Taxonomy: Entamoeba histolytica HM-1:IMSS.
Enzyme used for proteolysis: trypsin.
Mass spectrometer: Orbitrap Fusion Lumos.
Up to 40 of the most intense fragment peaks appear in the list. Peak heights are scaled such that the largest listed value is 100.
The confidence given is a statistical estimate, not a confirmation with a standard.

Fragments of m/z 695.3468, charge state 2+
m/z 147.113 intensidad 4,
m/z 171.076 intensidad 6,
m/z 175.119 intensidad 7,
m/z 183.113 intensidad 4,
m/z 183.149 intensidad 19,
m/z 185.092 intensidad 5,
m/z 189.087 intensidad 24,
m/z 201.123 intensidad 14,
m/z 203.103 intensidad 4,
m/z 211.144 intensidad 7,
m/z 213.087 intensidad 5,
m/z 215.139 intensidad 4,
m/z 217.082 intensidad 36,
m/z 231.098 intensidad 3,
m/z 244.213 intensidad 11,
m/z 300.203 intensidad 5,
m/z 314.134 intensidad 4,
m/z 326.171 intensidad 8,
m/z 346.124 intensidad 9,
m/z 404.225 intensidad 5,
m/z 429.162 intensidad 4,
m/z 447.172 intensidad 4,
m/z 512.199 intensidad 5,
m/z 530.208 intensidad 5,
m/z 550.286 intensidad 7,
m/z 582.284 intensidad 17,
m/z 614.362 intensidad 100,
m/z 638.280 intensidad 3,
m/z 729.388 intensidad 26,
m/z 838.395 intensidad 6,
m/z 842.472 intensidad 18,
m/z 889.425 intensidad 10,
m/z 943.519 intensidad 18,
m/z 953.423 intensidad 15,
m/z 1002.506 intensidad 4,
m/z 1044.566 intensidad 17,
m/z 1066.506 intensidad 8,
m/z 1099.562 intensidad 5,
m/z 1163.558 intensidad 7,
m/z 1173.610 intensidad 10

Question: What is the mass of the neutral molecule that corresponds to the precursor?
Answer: 1388.679 Da, found by subtracting 1.00728 from the m/z and multiplying the difference by 2.

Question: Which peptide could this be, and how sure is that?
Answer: SEETTLDPLTQR
Conf.: confident

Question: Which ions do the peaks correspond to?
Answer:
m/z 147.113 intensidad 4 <n/a>,
m/z 171.076 intensidad 6 <n/a>,
m/z 175.119 intensidad 7 <y1>,
m/z 183.113 intensidad 4 <n/a>,
m/z 183.149 intensidad 19 <internal-PL-CO>,
m/z 185.092 intensidad 5 <internal-DP-CO>,
m/z 189.087 intensidad 24 <a2>,
m/z 201.123 intensidad 14 <n/a>,
m/z 203.103 intensidad 4 <internal-TT>,
m/z 211.144 intensidad 7 <internal-PL>,
m/z 213.087 intensidad 5 <internal-DP>,
m/z 215.139 intensidad 4 <internal-TL>,
m/z 217.082 intensidad 36 <b2>,
m/z 231.098 intensidad 3 <internal-ET>,
m/z 244.213 intensidad 11 <n/a>,
m/z 300.203 intensidad 5 <n/a>,
m/z 314.134 intensidad 4 <n/a>,
m/z 326.171 intensidad 8 <n/a>,
m/z 346.124 intensidad 9 <b3>,
m/z 404.225 intensidad 5 <y3>,
m/z 429.162 intensidad 4 <b4-H2O>,
m/z 447.172 intensidad 4 <b4>,
m/z 512.199 intensidad 5 <n/a>,
m/z 530.208 intensidad 5 <b5-H2O>,
m/z 550.286 intensidad 7 <n/a>,
m/z 582.284 intensidad 17 <n/a>,
m/z 614.362 intensidad 100 <y5>,
m/z 638.280 intensidad 3 <n/a>,
m/z 729.388 intensidad 26 <y6>,
m/z 838.395 intensidad 6 <n/a>,
m/z 842.472 intensidad 18 <y7>,
m/z 889.425 intensidad 10 <n/a>,
m/z 943.519 intensidad 18 <y8>,
m/z 953.423 intensidad 15 <n/a>,
m/z 1002.506 intensidad 4 <n/a>,
m/z 1044.566 intensidad 17 <y9>,
m/z 1066.506 intensidad 8 <n/a>,
m/z 1099.562 intensidad 5 <n/a>,
m/z 1163.558 intensidad 7 <n/a>,
m/z 1173.610 intensidad 10 <y10>
Apparently also in the isolation window: EVPLDSLENTM[Oxidation]K (2+), giving y1 147.113, b3 326.171, y5 638.280, y7 838.395, y8 953.423, y9 1066.506, y10 1163.558